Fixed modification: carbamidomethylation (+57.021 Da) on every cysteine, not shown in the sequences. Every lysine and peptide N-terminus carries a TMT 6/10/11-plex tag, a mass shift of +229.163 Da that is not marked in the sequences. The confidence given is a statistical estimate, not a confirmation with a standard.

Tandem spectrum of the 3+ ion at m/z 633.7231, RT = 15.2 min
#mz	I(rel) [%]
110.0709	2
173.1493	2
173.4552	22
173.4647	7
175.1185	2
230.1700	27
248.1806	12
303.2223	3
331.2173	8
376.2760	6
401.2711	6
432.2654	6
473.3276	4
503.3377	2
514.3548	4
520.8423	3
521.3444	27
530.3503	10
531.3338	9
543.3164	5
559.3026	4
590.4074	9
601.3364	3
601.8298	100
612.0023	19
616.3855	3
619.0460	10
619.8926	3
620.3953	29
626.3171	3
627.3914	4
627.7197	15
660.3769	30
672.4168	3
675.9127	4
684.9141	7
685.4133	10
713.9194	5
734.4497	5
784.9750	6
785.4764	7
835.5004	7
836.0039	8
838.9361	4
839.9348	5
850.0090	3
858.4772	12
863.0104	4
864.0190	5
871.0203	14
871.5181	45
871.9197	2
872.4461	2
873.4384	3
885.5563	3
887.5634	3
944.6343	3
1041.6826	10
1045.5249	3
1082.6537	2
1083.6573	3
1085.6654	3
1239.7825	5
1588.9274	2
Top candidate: TTVEPTPGKGPK (very high, 99%)
Modified residues: only the fixed ones | Formula: C77[13C]12H150N17[15N]3O24 | Share of listed intensity explained: 42% | Bonds covered: 9 of 11 | Order not shown by the fragments: P5-T6, G8-K9
Fragment ions: 376.28 [y1], 473.33 [y2], 530.35 [y3], 944.63 [y5], 1041.68 [y6], 521.34 [y6^2+], 1239.78 [y8], 620.40 [y8^2+], 684.91 [y9^2+], 734.45 [y10^2+], 784.98 [y11^2+], 331.22 [b1], 432.27 [b2], 531.33 [b3], 660.38 [b4], 858.48 [b6], 685.41 [b9^2+], 713.92 [b10^2+], 675.91 [y9-H2O^2+], 303.22 [a1], 503.34 [a3], 627.72 [precursor-H2O^3+], 230.17 [tag ion], 785.48 [y11^2+ isotope]

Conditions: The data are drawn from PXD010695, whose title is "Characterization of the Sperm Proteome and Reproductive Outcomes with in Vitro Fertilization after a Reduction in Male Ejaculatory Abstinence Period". organism=Homo sapiens. Sample details: material: sperm from semen; clinical group: normal. Proteins were subjected to digestion with trypsin. Precursors were fragmented using HCD; instrument: Orbitrap Fusion.